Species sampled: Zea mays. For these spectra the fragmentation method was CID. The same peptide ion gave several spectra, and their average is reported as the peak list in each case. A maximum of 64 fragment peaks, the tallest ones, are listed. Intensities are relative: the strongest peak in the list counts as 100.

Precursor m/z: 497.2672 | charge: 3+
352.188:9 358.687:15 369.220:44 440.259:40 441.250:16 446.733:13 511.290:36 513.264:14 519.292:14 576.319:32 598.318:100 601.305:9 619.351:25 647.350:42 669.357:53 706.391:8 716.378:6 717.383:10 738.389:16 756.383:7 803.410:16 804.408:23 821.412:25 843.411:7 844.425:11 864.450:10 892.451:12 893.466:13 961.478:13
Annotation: 598.318: y6; 669.357: y7; 369.220: y3; 647.350: b7; 440.259: y4; 511.290: y5; 576.319: b6; 619.351: a7; 821.412: b9; 804.408: b9-NH3; 803.410: b9-H2O; 738.389: y8-H2O; 358.687: b8-H2O 2+; 519.292: b5; 893.466: b10 M+1; 961.478: b11-H2O; 446.733: b10 2+; 892.451: b10; 864.450: a10; 352.188: y3-NH3; 601.305: b14-NH3 2+; 756.383: y8; 843.411: y9; 716.378: b8-H2O
Peptide matches:
* PRPPAGASSASAAPPR | 99%
Modified residues: none
Theoretical neutral mass: 1488.7797 Da
Intensity explained: 91%
Backbone bonds with an ion: 9 of 15